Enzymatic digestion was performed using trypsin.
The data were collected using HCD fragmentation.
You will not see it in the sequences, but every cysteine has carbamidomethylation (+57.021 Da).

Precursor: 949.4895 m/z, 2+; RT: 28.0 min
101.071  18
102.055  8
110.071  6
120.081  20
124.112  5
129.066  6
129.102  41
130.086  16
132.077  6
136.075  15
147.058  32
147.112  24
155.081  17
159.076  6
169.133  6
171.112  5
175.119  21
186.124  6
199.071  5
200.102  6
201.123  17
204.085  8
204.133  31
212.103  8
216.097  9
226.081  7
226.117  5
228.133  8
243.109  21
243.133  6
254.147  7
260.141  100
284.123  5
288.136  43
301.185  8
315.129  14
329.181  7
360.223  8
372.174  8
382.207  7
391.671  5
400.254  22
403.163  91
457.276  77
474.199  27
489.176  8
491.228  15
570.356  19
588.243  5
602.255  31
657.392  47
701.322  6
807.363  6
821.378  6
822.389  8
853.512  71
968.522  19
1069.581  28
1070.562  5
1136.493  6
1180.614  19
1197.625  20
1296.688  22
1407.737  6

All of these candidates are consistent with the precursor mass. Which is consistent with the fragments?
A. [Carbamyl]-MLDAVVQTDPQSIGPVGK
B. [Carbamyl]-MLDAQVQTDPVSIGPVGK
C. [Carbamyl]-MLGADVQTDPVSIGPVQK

Chosen: B ([Carbamyl]-MLDAQVQTDPVSIGPVGK).

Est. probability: 0.99
Matched peaks:
| m/z | ion |
|---|---|
| 260.141 | a2 |
| 403.163 | b3 |
| 457.276 | y5 |
| 853.512 | y9 |
| 657.392 | y7 |
| 288.136 | b2 |
| 129.102 | y1-H2O |
| 147.058 | a1 |
| 204.133 | y2 |
| 602.255 | b5 |
| 1069.581 | y11 |
| 474.199 | b4 |
| 147.112 | y1 |
| 400.254 | y4 |
| 1197.625 | y12 |
| 968.522 | y10 |
| 1180.614 | y12-NH3 |
| 570.356 | y6 |
| 101.071 | Imm-Q |
| 155.081 | internal GP |
| 201.123 | internal SI |
| 130.086 | y1-NH3 |
| 315.129 | internal DAQ |
| 228.133 | internal QV |
| 329.181 | internal VQT |
| 254.147 | internal GPV |
| 1407.737 | y14-NH3 |
| 701.322 | b6 |
| 200.102 | internal AQ |
| 186.124 | y2-H2O |
| 171.112 | internal IG |